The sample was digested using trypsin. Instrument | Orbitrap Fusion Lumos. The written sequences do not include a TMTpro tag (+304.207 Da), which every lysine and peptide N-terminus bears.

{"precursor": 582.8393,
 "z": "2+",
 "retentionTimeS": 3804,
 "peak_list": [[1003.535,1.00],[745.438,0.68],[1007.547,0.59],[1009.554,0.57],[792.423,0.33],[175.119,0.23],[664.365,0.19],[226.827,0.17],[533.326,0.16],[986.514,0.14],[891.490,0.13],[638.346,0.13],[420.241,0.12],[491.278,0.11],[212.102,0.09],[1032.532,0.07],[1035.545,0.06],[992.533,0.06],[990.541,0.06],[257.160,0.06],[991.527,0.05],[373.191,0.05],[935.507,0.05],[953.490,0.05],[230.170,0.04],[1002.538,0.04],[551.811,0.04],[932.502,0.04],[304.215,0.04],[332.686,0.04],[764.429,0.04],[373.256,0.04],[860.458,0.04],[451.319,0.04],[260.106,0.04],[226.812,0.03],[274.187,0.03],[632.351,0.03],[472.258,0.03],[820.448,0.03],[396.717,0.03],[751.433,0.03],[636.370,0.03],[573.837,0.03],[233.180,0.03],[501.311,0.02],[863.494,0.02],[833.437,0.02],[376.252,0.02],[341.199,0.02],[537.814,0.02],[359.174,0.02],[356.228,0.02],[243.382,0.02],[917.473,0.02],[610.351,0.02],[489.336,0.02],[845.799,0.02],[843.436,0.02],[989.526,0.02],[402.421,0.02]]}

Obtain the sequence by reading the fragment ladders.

The uncharged mass of the precursor at m/z 582.8393 (2+) is 1163.664 Da.

Stepping through the y ions from the C-terminus, beginning from water plus a proton (19.018):
y1 175.119: +156.101 = R
y2 274.187: +99.068 = V
y3 373.256: +99.069 = V
y4 501.311: +128.055 = Q
y5 632.351: +131.040 = M
y6 745.438: +113.087 = L/I
From the last y ion to the whole peptide (MH+): 419.23 = D with the terminal +304.21

b-ion ladder, read starting at the N-terminus, from a single proton (1.007):
b1 420.241: +419.234 = D with the terminal +304.21
b2 533.326: +113.085 = L/I
b3 664.365: +131.039 = M
b4 792.423: +128.058 = Q
b5 891.490: +99.067 = V
From the end of the b ladder to the whole peptide (MH+, less water): 255.17 = possibly R + V

Assigned peptide DLMQVVR, theoretical mass 1163.666 Da. Caveat: nothing in these steps tells L from I.

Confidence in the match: almost certain, 99%
Marked peaks:
y1 175.119
y2-NH3 257.160
y2 274.187
y3-NH3 356.228
int MQV 359.174
int LMQ 373.191
y3 373.256
b1 420.241
int LMQV 472.258
y4 501.311
b2 533.326
precursor-H2O++ 573.837
y5 632.351
a3 636.370
b3 664.365
y6 745.438
a4 764.429
b4 792.423
a5 863.494
b5 891.490